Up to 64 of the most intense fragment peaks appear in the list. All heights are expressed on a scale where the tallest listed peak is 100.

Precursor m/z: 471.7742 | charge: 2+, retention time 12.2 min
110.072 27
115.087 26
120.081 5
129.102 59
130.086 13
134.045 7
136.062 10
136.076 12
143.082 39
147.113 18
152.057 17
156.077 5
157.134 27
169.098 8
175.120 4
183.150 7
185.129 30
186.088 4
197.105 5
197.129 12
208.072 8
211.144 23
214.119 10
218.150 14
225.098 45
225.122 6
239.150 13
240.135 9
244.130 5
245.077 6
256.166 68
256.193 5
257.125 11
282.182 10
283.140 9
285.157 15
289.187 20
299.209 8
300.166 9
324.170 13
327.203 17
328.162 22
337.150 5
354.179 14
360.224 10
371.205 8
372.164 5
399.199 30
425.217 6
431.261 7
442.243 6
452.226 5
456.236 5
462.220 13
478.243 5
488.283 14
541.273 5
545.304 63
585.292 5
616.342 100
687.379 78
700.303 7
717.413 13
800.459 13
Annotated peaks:
147.113	y1 +K
218.150	y2 +A
289.187	y3 +A
360.224	y4 +A
431.261	y5 +A
488.283	y6 +G
545.304	y7 +G
616.342	y8 +A
687.379	y9 +A
800.459	y10 +L
143.082	b2 +AA
256.166	b3 +L
327.203	b4 +A
129.102	y1-18
130.086	y1-17
115.087	a2
299.209	a4
157.134	int. AL-28
185.129	int. AL
186.088	int. AGG
214.119	int. AAA
257.125	int. AAGG
285.157	int. AAAA
First choice: AALAAGGAAAAK
Match confidence: 99%
Elemental formula: C40H71N13O13; Precursor mass error: +4.7 ppm; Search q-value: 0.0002; Precursor neutral mass: 941.534 Da

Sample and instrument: Protein digestion was performed with trypsin. The measurements used Q Exactive as the mass spectrometer and HCD for fragmentation.